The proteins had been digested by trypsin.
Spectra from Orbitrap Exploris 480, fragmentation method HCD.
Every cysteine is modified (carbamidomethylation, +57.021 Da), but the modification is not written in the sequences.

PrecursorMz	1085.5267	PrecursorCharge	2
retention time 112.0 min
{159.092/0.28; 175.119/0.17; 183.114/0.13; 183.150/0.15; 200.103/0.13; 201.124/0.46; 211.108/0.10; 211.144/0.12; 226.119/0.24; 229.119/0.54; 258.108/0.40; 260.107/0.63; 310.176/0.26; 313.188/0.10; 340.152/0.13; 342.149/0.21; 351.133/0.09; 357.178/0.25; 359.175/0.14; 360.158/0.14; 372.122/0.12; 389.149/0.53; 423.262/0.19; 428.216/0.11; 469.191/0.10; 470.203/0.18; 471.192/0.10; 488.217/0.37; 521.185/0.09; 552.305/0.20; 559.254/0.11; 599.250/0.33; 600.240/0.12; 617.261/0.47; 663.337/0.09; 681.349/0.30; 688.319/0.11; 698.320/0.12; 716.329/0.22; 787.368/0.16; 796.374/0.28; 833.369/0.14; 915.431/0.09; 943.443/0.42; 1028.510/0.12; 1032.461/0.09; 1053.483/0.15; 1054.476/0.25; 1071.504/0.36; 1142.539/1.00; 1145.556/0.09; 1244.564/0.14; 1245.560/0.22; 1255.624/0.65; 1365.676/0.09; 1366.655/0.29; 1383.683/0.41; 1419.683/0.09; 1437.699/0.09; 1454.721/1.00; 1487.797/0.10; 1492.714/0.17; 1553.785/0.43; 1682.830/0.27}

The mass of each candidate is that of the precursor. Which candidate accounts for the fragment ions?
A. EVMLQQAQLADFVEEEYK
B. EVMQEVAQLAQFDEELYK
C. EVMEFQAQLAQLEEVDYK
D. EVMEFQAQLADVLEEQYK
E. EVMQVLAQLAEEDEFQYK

Select B (EVMQEVAQLAQFDEELYK).

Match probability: 99%
Fragment matches:
y2 310.176
y3 423.262
y4 552.305
y5 681.349
y6 796.374
y7 943.443
y8 1071.504
y9 1142.539
y10 1255.624
y11 1383.683
y12 1454.721
y13 1553.785
y14 1682.830
b2 229.119
b3 360.158
b4 488.217
b5 617.261
b6 716.329
b7 787.368
b8 915.431
b9 1028.510
y5-H2O 663.337
y8-H2O 1053.483
y8-NH3 1054.476
y11-H2O 1365.676
y11-NH3 1366.655
y12-NH3 1437.699
b2-H2O 211.108
b3-H2O 342.149
b4-H2O 470.203
b4-NH3 471.192
b5-H2O 599.250
b5-NH3 600.240
b6-H2O 698.320
a2 201.124
internal AQ 200.103
internal QE 258.108
internal MQ 260.107
internal AQL 313.188
internal QEV 357.178
internal VMQ 359.175
internal MQE 389.149
internal QEVA 428.216
internal FDEE 521.185